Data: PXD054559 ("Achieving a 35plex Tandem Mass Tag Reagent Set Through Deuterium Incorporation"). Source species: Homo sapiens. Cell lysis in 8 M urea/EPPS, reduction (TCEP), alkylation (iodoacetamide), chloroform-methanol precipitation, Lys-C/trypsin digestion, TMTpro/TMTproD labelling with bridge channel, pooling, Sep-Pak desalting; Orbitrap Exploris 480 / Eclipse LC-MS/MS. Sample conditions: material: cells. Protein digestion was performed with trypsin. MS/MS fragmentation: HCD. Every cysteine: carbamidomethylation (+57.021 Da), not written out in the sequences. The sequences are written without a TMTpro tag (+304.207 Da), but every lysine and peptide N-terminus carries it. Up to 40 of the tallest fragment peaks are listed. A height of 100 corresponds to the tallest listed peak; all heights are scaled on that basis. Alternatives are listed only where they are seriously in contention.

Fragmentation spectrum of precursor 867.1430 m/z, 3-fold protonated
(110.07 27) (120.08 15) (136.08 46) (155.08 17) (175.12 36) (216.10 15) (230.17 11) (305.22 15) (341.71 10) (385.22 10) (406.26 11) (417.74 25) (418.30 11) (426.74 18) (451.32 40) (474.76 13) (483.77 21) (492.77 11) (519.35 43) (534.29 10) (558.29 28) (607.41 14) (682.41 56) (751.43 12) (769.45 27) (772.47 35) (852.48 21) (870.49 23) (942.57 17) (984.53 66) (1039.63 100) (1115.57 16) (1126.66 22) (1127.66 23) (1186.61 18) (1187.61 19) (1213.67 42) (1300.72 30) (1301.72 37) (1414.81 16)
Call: TLYSTNMALSSSPGISAVQLVR - 99%
Mods: only the fixed ones
Molecular formula: C107[13C]7H192N28[15N]2O36S
Calculated monoisotopic mass: 2598.4012 Da
Matched intensity: 69%
Bond coverage: 14 of 21
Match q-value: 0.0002
Precursor neutral mass: 2598.407 Da
Residues the ladder does not order: G14-I15, S16-V21
What each peak is: imm. Y = 136.08, internal-PG = 155.08, y1+ = 175.12, internal-TN = 216.10, whole tag = 305.22, b1+ = 406.26, b2+ = 519.35, b3+ = 682.41, b4-H2O+ = 751.43, b4+ = 769.45, y7+ = 772.47, b5-H2O+ = 852.48, b5+ = 870.49, y9+ = 942.57, b6+ = 984.53, y10+ = 1039.63, b7+ = 1115.57, y11+ = 1126.66, y11+ isotope = 1127.66, b8+ = 1186.61, b8+ isotope = 1187.61, y13+ = 1300.72, y13+ isotope = 1301.72